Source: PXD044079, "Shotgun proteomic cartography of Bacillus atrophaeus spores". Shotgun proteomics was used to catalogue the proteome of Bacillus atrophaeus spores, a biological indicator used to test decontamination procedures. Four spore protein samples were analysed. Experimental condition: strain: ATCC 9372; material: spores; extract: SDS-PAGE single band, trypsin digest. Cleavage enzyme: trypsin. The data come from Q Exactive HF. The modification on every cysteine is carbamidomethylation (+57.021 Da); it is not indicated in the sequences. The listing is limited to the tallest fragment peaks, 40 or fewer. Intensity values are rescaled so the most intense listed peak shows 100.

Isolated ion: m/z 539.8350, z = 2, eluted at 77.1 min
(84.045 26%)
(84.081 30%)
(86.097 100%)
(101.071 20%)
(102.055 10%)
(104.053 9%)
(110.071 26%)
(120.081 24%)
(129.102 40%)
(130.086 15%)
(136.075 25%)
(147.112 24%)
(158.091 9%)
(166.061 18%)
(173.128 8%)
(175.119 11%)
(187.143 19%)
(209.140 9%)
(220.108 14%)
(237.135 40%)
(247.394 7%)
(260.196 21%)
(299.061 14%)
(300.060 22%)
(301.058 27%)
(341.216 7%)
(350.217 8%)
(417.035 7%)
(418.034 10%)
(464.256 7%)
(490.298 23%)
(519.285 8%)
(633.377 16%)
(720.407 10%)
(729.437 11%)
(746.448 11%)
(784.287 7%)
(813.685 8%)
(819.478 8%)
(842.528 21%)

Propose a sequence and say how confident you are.
- VHINILEIK | very strong, 99%

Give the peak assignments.
imm. L/I 86.097
y1-H2O 129.102
b2 237.135
imm. K-NH3 84.081
imm. H 110.071
imm. E-H2O 84.045
y1 147.112
y8^2 490.298
y2 260.196
y7 842.528
y1-NH3 130.086
y6 729.437
imm. E 102.055
a2 209.140
b3 350.217
b7 819.478
internal INI 341.216
b4 464.256

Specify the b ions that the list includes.
b2, b3, b4 and b7.

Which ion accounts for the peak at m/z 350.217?
That's b3 at m/z 350.217, in other words the first 3 residues (VHI), charge 1+.